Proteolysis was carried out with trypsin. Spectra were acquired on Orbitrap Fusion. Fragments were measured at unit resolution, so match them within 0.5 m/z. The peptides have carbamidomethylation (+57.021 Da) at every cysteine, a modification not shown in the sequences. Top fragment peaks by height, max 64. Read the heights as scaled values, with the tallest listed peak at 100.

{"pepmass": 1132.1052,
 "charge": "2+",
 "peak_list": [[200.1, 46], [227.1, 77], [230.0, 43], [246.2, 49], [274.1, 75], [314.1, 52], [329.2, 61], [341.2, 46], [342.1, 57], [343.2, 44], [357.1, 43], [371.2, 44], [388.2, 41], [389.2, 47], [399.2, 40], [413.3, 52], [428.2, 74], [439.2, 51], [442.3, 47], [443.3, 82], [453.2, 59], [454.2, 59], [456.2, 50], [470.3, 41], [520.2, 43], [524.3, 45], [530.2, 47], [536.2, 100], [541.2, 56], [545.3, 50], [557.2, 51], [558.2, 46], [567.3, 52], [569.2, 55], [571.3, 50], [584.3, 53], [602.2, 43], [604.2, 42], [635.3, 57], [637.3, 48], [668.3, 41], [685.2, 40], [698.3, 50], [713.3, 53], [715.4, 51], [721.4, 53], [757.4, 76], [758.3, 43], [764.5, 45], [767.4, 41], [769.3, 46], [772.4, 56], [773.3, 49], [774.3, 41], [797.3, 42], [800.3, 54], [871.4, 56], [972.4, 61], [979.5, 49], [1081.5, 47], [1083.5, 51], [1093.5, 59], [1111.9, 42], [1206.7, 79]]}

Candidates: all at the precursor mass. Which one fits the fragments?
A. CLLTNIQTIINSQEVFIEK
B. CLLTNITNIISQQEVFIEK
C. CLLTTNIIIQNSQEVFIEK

A

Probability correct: 99%
Annotation: a2 246.2; b2 274.1; y3 389.2; b4-H2O 470.3; y4 536.2; b5-H2O 584.3; b5 602.2; y5 635.3; b6 715.4; y6 764.5; y8 979.5; y9 1093.5; y10 1206.7